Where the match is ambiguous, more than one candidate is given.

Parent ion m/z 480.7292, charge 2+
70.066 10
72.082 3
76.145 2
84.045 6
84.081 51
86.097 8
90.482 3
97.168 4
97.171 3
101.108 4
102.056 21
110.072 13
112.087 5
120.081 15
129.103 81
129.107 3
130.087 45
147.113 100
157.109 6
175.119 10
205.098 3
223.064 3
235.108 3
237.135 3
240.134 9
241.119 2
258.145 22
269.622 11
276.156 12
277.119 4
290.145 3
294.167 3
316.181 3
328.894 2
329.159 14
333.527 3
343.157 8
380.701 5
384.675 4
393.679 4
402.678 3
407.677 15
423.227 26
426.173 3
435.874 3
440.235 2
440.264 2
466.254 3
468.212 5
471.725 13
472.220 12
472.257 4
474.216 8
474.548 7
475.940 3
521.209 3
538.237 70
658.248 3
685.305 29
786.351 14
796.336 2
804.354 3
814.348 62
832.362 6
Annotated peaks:
147.113: y1
276.156: y2
423.227: y3
804.354: y6
402.678: y6^2
294.167: b2
538.237: b4
269.622: b4^2
685.305: b5
343.157: b5^2
814.348: b6
407.677: b6^2
129.103: y1-H2O
130.087: y1-NH3
258.145: y2-H2O
521.209: b4-NH3
796.336: b6-H2O
786.351: a6
471.725: parent-H2O^2
472.220: parent-NH3^2
277.119: internal FE
84.045: imm E-H2O
84.081: imm K-NH3
101.108: imm K
102.056: imm E
110.072: imm H
112.087: imm R-NH3
120.081: imm F
Assignment: RHEDFEK (confidence 98%)
Theoretical neutral mass: 959.4461 Da
Error: -2.3 ppm
Cleavages seen: 5 of 6
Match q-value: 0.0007
From protein: Karst, isoform E (kst, A8JNJ6)
Residues: 3611-3617
Protein's organism: Drosophila melanogaster
Precursor neutral mass: 959.444 Da
Order taken from the database: E3-D4

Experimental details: The origin of the sample is Drosophila melanogaster. The digestion used trypsin. Instrument used: Q Exactive Plus. Fragmentation used: HCD.